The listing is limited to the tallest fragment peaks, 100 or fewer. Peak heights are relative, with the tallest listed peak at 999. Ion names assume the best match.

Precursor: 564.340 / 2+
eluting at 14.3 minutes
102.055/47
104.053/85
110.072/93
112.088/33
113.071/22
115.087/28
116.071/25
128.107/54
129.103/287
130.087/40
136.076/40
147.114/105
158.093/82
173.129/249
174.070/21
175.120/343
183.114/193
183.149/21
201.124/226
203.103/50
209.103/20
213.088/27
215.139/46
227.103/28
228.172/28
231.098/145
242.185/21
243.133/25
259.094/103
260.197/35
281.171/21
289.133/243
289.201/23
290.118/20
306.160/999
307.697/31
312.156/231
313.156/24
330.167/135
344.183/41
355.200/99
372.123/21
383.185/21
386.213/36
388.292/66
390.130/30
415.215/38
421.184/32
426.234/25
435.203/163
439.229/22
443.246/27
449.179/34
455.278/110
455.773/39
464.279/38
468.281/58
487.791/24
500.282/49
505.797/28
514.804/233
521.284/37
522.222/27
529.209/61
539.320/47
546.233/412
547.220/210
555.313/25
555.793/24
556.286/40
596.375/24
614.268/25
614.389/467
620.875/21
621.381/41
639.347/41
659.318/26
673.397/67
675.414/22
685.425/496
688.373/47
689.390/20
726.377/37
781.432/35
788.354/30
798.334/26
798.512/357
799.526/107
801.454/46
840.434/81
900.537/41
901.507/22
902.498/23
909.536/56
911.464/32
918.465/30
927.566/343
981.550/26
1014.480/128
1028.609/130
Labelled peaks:
mz,ion
685.425,y6
614.389,y5
798.512,y7
927.566,y8
129.103,y1-H2O
173.129,a2
514.804,y9²⁺
312.156,b3-H2O
201.124,b2
183.114,b2-H2O
231.098,int(TE)
330.167,b3
1028.609,y9
455.278,y8-H2O²⁺
147.114,y1
355.200,int(PEK)
388.292,y3
468.281,int(PEKL)
909.536,y8-H2O
203.103,int(TE-CO)
102.055,E immonium
215.139,int(EI-CO)
344.183,int(TEI)
130.087,y1-NH3
455.773,y8-NH3²⁺
464.279,y8²⁺
260.197,y2
307.697,y5²⁺
505.797,y9-H2O²⁺
227.103,int(PE)
443.246,b4
213.088,int(TE-H2O)
981.550,b9
426.234,b8-NH3²⁺
243.133,int(EI)
596.375,y5-H2O
242.185,y2-H2O
Best hit: VTEIAPEKLK
Assignment confidence: firm, 99%
Could also be: none found
Mods: none
Monoisotopic mass: 1126.6598 Da
Share of listed intensity explained: 50%
Bond coverage: 8 of 9
Neutral mass: 1126.665 Da
Residues whose order the peaks leave open: P6-E7

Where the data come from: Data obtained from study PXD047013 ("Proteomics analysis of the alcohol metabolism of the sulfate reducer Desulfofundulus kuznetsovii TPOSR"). The origin of the sample is Desulfofundulus sp. TPOSR. Recorded for this sample: strain: TPOSR (DSM 110707); genome: GCF_011393055.1; material: cells; treatment: lactate (20 mM) as electron donor; time: mid-exponential phase. The protease here was trypsin. Instrument: Orbitrap Exploris 480; fragmentation: HCD.